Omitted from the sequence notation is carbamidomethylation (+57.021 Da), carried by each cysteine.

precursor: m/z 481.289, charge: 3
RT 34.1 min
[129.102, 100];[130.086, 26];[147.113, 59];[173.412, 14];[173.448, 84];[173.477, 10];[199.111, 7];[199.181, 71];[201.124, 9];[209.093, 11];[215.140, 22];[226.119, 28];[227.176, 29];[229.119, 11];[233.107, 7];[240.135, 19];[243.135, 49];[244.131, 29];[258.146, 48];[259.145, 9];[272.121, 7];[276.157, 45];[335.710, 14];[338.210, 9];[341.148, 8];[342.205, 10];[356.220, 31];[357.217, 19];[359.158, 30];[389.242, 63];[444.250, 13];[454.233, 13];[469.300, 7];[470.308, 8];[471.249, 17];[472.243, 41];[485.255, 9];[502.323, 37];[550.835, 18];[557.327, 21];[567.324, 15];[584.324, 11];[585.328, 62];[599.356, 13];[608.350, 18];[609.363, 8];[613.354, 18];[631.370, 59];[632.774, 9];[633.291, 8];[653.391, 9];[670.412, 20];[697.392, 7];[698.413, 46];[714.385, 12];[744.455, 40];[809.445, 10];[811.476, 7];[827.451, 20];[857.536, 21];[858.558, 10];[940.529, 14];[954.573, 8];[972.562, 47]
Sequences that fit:
  ILDKDILEILEK (prob. 0.99)
Mods: none
Share of listed intensity explained: 73%
Bonds covered: 10 of 11
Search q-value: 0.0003
Organism: Fusobacterium nucleatum
Fragment assignments:
129.102,y1-H2O
130.086,y1-NH3
147.113,y1
199.181,a2
201.124,internal-LD-CO
215.140,internal-LE-CO
227.176,b2
229.119,internal-LD
243.135,internal-LE
244.131,internal-DK
258.146,y2-H2O
276.157,y2
338.210,internal-ILE-H2O
342.205,b3
356.220,internal-ILE
357.217,internal-LDK
359.158,internal-DKD
389.242,y3
470.308,b4
471.249,internal-DILE
472.243,internal-LDKD
502.323,y4
550.835,y9++
567.324,b5-H2O
585.328,b5
608.350,y10++
613.354,y5-H2O
631.370,y5
670.412,a6
698.413,b6
744.455,y6
857.536,y7
940.529,b8
972.562,y8

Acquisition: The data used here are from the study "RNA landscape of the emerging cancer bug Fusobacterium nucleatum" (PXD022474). The specimen is from Fusobacterium nucleatum subsp. nucleatum ATCC 23726. Recorded for this sample: strain: ATCC 23726. Digestion protease: trypsin. How were the spectra acquired? On Orbitrap Fusion, using HCD.